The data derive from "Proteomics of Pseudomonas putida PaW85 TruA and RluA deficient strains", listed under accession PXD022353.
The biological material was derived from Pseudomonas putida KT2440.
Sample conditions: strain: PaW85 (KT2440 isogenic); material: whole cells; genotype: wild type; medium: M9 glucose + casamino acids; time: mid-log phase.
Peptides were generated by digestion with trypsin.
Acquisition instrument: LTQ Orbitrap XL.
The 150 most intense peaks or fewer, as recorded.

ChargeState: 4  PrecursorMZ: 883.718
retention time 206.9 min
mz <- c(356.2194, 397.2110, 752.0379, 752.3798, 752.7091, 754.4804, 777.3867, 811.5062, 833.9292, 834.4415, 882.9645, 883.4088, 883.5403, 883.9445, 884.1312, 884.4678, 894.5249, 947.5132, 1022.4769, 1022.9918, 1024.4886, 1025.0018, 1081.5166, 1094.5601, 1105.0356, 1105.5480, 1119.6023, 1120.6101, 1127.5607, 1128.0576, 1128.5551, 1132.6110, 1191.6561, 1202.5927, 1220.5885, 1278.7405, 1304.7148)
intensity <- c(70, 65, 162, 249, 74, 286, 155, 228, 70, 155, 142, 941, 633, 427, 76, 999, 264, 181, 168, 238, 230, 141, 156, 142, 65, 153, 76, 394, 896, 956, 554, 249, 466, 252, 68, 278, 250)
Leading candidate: KAGTIALVGPLADAPIDMMGSWAADGKPVHSVTVR - 0.60
Measured neutral mass: 3530.843 Da
Interpreted peaks: 752.0379 = y21³⁺; 754.4804 = b8; 811.5062 = b9; 833.9292 = y16²⁺; 894.5249 = y8; 1022.4769 = y19²⁺; 1127.5607 = y21²⁺; 1128.0576 = y21²⁺+i; 1128.5551 = y21²⁺+2i; 1220.5885 = y23²⁺; 1278.7405 = b14